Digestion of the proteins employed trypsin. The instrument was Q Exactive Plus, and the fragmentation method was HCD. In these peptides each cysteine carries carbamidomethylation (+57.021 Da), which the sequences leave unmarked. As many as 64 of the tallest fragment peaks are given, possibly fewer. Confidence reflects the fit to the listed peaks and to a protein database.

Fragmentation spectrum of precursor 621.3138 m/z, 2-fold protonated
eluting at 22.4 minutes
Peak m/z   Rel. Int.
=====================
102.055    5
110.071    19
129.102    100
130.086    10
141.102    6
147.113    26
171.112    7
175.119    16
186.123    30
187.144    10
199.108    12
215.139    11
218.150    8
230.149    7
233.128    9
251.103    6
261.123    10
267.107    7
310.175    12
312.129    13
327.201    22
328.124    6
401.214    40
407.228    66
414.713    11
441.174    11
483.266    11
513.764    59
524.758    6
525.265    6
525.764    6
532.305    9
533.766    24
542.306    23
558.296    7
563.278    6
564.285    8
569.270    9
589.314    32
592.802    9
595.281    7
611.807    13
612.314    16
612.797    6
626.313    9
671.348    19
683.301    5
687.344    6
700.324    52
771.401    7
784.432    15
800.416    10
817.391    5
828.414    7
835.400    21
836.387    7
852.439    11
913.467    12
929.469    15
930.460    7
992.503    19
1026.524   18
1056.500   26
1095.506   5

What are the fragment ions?
147.113 y1 +K
310.175 y2 +Y
407.228 y3 +P
852.439 y8
1056.500 y10 +GM[Oxidation]
592.802 y11++ +K
186.123 b2 +GK
835.400 b9
1095.506 b11 +PY
129.102 y1-H2O
130.086 y1-NH3
992.503 y10-CH4SO
771.401 b9-CH4SO
817.391 b9-H2O
589.314 parent-CH4SO++
612.797 parent-NH3++

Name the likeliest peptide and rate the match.
GKGM[Oxidation]SSSALPYK - firm, 99%

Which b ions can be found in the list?
b2, b9 and b11.

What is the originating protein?
Small ribosomal subunit protein uS15 N-terminal domain-containing protein (AXG93_2482s1030, A0A176VEU4), residues 133 to 144; number of other genes with the same peptide: 3.